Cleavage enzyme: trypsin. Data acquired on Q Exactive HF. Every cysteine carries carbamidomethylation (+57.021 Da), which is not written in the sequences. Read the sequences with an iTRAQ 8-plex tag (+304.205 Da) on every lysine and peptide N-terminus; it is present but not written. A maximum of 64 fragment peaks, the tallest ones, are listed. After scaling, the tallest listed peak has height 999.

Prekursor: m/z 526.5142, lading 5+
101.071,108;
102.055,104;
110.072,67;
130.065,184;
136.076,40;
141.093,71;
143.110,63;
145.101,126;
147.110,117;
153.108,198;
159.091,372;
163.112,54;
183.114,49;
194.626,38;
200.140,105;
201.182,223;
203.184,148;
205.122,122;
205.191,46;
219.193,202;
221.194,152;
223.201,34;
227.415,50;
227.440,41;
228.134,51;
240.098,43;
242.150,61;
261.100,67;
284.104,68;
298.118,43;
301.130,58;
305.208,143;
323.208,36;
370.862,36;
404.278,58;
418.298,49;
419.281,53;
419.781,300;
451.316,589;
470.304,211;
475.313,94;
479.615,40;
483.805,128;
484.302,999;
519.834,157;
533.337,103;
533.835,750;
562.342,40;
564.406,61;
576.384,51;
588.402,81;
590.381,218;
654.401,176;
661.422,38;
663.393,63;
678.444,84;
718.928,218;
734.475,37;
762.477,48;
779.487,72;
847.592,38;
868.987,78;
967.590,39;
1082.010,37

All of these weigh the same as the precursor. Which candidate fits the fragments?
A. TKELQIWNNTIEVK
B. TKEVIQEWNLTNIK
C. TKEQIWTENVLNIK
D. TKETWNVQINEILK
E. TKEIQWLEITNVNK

Select B (TKEVIQEWNLTNIK). b and y ions matched: 5 for A, 11 for B, 6 for C, 5 for D and 4 for E.

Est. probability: 0.99
Peaks accounted for: 484.302 is b3²⁺ | 533.835 is b4²⁺ | 451.316 is y1 | 159.091 is Imm-W | 419.781 is b2²⁺ | 718.928 is b7²⁺ | 590.381 is b5²⁺ | 654.401 is b6²⁺ | 305.208 is cleaved tag | 101.071 is Imm-Q | 200.140 is int(NL-CO) | 102.055 is Imm-E | 678.444 is y3 | 868.987 is b9²⁺ | 779.487 is y4 | 242.150 is int(IQ) | 301.130 is int(WN) | 228.134 is int(NL) | 562.342 is int(KE) | 967.590 is b3 | 661.422 is y3-NH3